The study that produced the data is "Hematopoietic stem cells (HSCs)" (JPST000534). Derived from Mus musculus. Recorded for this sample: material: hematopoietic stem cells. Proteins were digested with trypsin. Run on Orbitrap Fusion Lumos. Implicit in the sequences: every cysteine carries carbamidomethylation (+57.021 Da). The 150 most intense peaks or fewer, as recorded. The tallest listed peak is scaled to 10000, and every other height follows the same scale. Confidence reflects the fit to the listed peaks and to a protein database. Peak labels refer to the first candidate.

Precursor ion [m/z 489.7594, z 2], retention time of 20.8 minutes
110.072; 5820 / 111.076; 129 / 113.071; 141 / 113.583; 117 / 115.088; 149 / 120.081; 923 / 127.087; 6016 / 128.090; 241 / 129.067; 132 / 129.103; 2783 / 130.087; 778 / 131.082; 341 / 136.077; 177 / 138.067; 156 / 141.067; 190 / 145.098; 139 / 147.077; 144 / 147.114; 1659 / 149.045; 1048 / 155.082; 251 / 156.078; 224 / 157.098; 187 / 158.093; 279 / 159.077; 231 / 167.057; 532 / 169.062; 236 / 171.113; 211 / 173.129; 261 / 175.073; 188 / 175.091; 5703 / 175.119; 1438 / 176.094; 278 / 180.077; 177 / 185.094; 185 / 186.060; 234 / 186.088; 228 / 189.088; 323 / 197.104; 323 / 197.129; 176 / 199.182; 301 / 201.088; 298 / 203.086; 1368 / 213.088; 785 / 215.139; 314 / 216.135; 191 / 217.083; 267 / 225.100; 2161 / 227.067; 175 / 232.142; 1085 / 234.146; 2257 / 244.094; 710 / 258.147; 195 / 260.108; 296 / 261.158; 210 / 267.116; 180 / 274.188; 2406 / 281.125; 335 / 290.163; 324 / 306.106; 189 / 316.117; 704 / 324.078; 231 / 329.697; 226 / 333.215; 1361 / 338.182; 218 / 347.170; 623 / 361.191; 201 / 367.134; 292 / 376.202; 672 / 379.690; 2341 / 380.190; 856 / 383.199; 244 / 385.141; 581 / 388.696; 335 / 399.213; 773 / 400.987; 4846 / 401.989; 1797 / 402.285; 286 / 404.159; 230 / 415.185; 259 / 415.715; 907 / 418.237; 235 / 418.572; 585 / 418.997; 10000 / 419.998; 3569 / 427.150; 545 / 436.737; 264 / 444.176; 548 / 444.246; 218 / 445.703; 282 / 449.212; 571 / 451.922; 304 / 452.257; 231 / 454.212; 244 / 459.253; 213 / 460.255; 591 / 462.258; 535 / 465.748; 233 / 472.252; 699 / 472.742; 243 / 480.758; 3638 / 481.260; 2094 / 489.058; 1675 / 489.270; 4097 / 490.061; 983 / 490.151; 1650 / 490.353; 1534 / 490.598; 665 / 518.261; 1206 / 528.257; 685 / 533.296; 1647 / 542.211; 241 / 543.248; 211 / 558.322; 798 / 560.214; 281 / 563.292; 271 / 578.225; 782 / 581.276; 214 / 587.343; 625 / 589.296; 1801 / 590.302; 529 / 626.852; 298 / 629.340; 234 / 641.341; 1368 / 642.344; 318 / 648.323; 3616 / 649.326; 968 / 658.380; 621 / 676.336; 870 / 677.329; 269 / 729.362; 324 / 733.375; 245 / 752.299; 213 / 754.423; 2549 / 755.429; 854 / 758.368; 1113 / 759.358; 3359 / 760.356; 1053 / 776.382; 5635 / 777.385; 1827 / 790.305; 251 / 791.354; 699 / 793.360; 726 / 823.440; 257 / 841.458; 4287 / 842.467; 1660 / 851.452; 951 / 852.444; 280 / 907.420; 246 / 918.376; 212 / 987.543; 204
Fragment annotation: Imm-H 110.072, Imm-H 13C 111.076, y1-NH3 158.093, y1 175.119, a2 197.104, b2 225.100, b3 338.182, y3 399.213, prec-H2O^2+ 480.758, prec-H2O^2+ 13C 481.260, y4 528.257, y5 641.341, y5 13C 642.344, y6 754.423, y6 13C 755.429, y7-H2O 823.440, y7 841.458, y7 13C 842.467
Plausible peptides:
  HSLLEHSR (prob. 0.99)
PTMs: none; Molecular formula: C41H67N15O13; Share of listed intensity explained: 20%; Bond coverage: 6 of 7; Source protein: Myb-binding protein 1A (Mybbp1a, Q7TPV4); Residues the ladder does not order: H6-S7